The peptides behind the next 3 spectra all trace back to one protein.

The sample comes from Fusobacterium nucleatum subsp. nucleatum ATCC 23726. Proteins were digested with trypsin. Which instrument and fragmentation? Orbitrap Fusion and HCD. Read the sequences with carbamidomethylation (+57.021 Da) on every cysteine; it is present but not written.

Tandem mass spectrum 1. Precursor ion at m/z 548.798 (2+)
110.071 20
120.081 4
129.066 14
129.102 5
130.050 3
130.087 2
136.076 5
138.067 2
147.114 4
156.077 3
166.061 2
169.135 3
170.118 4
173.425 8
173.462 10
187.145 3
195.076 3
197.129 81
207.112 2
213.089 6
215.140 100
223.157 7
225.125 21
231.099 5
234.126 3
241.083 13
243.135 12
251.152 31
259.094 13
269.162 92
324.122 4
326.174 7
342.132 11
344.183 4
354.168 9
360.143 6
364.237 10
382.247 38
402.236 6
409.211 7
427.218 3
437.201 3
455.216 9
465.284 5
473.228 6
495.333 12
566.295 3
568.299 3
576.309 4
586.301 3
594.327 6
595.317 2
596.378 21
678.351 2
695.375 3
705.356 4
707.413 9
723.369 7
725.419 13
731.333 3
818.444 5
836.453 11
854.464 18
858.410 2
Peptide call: EIEETILHL [99%]
Peak assignments: H immonium 110.071 | internal ET-H2O 213.089 | a2+ 215.140 | b2-H2O+ 225.125 | internal ET 231.099 | internal EE-H2O 241.083 | b2+ 243.135 | y2-H2O+ 251.152 | internal EE 259.094 | y2+ 269.162 | internal EET-H2O 342.132 | a3+ 344.183 | b3-H2O+ 354.168 | internal EET 360.143 | y3-H2O+ 364.237 | y3+ 382.247 | internal TILH 465.284 | internal IEET 473.228 | y4+ 495.333 | y5+ 596.378 | y6-H2O+ 707.413 | y6+ 725.419 | y7-H2O+ 836.453 | y7+ 854.464

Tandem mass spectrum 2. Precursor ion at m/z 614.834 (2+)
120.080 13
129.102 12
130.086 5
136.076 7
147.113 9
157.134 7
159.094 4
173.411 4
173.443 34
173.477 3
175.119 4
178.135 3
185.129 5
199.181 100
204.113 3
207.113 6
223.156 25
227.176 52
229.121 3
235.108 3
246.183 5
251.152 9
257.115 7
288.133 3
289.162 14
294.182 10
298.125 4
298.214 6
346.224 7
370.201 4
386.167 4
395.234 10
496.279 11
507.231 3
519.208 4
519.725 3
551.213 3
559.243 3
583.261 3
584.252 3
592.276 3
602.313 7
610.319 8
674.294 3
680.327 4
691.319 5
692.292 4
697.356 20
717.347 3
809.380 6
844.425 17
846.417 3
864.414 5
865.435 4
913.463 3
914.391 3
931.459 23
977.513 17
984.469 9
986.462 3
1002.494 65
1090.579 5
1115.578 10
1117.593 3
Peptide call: ILASFSNTTFK [99%]
Peak assignments: F immonium 120.080 | y1-H2O+ 129.102 | y1-NH3+ 130.086 | y1+ 147.113 | internal LA-CO 157.134 | internal LA 185.129 | a2+ 199.181 | internal SF-CO 207.113 | b2+ 227.176 | internal SF 235.108 | y2+ 294.182 | b3+ 298.214 | y3+ 395.234 | y4+ 496.279 | y5+ 610.319 | y6-NH3+ 680.327 | y6+ 697.356 | y7+ 844.425 | y8+ 931.459 | y9+ 1002.494 | y10+ 1115.578

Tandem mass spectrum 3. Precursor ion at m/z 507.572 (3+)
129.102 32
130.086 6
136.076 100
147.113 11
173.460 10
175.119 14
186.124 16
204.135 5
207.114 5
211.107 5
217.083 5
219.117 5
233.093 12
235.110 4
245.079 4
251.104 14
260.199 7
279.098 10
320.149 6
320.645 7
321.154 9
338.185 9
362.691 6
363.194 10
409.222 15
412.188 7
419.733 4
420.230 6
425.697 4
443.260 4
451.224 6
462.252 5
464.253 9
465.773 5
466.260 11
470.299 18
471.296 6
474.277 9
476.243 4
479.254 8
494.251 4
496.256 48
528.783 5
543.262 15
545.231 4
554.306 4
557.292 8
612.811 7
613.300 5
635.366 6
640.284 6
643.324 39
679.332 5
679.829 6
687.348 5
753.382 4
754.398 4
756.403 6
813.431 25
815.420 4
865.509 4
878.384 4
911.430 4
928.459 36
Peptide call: YDEGKDGLFSAYR [99%]
Peak assignments: Y immonium 136.076 | y1+ 175.119 | internal GK 186.124 | internal FS-CO 207.114 | internal DE-CO 217.083 | internal FS 235.110 | internal DE 245.079 | a2+ 251.104 | b2+ 279.098 | y2-NH3+ 321.154 | y2+ 338.185 | y3+ 409.222 | y4+ 496.256 | y9++ 528.783 | y10++ 557.292 | y11-H2O++ 612.811 | y11-NH3++ 613.300 | y5+ 643.324 | y12++ 679.332 | y12++ isotope 679.829 | y6+ 756.403 | y7+ 813.431 | b8+ 878.384 | y8-NH3+ 911.430 | y8+ 928.459

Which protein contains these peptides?
MORN repeat protein (HMPREF0397_0588, D5RBK3).

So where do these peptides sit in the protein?
YDEGKDGLFSAYR (266-278), ILASFSNTTFK (328-338), EIEETILHL (343-351).

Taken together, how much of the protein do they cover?
33 of 351 residues covered (9%).